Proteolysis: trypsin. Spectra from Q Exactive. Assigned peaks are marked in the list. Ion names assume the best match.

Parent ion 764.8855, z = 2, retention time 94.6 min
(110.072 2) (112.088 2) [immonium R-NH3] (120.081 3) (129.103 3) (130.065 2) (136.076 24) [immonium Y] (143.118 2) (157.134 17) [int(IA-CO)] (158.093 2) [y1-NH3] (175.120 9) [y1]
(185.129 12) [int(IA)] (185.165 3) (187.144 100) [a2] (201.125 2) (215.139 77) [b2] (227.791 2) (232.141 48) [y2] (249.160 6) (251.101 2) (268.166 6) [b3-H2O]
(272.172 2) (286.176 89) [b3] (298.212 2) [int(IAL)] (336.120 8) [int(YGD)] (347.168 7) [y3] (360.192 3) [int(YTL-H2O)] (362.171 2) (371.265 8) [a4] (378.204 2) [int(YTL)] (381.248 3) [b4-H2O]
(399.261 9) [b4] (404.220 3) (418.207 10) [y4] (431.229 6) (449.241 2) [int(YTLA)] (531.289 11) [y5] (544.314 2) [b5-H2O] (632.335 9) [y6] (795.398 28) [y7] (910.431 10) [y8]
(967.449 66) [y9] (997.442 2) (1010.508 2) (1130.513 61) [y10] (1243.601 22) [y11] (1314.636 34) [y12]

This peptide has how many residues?
Residues: 14.

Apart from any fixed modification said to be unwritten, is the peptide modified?
No.

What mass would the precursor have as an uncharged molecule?
1527.756 Da. Working: subtract the proton mass 1.00728 from the m/z, then multiply by 2.

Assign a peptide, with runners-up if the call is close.
  TIALYGDYTLADGR - 99%

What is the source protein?
Outer membrane porin (Pden_2763, A1B5Q3), residues 304 to 317.

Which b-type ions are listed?
b2, b3 and b4.

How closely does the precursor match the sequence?
m/z (calc) = 764.8857; error = -0.3 ppm.